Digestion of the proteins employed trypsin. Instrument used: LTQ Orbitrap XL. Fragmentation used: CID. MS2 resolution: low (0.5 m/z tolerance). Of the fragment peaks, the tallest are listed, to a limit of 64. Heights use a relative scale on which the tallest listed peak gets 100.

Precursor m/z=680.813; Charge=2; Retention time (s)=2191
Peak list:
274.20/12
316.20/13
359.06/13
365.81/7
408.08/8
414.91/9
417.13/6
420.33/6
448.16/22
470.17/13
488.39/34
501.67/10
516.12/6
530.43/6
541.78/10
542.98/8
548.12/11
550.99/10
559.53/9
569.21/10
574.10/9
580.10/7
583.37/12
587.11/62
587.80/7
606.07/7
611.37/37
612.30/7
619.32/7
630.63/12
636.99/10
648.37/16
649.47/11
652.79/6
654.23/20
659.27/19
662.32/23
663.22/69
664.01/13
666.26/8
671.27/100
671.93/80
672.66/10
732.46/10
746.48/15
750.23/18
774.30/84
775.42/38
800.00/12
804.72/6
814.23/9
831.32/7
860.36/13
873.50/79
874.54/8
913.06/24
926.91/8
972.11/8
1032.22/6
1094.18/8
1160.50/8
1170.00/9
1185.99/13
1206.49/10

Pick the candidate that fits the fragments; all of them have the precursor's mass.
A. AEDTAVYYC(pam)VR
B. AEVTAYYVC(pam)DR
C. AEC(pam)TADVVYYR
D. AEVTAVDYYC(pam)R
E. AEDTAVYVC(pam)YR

Candidate A.

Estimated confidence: 90%
Peak assignments: 274.20 y2, 448.16 y3, 611.37 y4, 774.30 y5, 873.50 y6, 1160.50 y9, 316.20 b3, 417.13 b4, 488.39 b5, 587.11 b6, 750.23 b7, 470.17 b5-H2O, 569.21 b6-H2O, 671.93 p-H2O²⁺, 612.30 y4 isotope, 775.42 y5 isotope, 874.54 y6 isotope